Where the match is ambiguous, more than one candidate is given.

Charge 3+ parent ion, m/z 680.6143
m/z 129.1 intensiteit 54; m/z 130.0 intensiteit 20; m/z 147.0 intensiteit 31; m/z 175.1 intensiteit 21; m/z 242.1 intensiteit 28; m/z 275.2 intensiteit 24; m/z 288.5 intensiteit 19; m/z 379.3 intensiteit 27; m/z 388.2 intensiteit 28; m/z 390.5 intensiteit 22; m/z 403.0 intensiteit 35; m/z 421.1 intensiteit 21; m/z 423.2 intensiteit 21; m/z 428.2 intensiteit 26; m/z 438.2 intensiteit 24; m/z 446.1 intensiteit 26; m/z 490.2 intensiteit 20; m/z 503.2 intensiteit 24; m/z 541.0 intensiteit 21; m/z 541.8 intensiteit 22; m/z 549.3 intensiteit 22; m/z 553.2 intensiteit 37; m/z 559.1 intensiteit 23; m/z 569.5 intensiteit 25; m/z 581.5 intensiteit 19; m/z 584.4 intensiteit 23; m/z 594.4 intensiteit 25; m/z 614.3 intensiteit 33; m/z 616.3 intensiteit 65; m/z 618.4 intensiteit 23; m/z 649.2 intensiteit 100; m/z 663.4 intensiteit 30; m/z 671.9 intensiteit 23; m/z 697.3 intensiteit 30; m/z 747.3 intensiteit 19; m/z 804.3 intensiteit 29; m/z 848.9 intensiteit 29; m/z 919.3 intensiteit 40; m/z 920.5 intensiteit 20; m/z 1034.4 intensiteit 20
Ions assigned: 147.0 is y1, 275.2 is y2, 388.2 is y3, 503.2 is y4, 618.4 is y5, 747.3 is y6, 804.3 is y7, 403.0 is y7 2+, 919.3 is y8, 1034.4 is y9, 242.1 is b2, 379.3 is b3, 594.4 is b5, 697.3 is b6, 129.1 is y1-H2O, 490.2 is b4-NH3
Leading candidate: QLHQSCQT[Phospho]DDGEDDLKK, probability 65%; alternatively QLHQS[Phospho]CQTDDGEDDLKK, probability 35%
The fragments leave the site open.
Protein's organism: Rattus norvegicus
Observed mass: 2038.821 Da

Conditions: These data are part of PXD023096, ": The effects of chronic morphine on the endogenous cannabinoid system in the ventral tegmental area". Sample source (organism): Rattus norvegicus. Sample conditions: strain: Sprague Dawley; material: ventral tegmental area tissue; extract: RIPA lysate, SDS-PAGE in-gel trypsin digest. Run on Orbitrap Fusion Lumos. Expect fragment mass errors of up to 0.5 m/z.